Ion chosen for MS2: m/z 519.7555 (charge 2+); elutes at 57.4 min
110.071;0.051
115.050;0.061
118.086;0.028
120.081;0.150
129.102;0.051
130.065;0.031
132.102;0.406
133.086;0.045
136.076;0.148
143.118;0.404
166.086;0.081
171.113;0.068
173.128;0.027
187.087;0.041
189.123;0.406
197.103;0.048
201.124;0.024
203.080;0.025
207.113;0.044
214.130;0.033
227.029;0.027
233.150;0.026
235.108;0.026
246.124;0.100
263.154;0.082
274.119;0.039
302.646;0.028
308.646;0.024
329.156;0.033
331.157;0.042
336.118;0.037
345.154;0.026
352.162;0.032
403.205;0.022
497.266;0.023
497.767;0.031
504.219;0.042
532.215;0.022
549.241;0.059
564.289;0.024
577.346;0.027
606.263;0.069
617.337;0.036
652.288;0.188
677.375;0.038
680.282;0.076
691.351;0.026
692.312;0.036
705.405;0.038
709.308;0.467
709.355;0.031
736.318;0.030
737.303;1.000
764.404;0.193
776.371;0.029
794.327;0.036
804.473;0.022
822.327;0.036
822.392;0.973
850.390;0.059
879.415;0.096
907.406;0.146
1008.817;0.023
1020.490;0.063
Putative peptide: GRDGYMGIGL, probability 0.99
Chemical formula: C44H71N13O14S
Precursor error: +0.0 ppm
Intensity explained: 64%
Order not fixed by the main ion series: G1-R2, G4-Y5
Annotated peaks:
* 132.10 = y1
* 136.08 = imm. Y
* 171.11 = y2-H2O
* 189.12 = y2
* 197.10 = b2-NH3
* 214.13 = b2
* 329.16 = b3
* 336.12 = DGY internal
* 532.22 = b5-NH3
* 549.24 = b5
* 652.29 = a6
* 680.28 = b6
* 709.31 = a7
* 737.30 = b7
* 822.39 = a8
* 850.39 = b8
* 879.42 = a9
* 907.41 = b9

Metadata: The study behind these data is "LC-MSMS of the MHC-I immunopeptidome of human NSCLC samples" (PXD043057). Biological source: Homo sapiens. Experimental condition: material: lung tumor tissue; clinical group: non-small cell lung carcinoma; extract: MHC class I immunoprecipitation (W6/32), eluted peptides. Protease: none. The instrument used was orbitrap.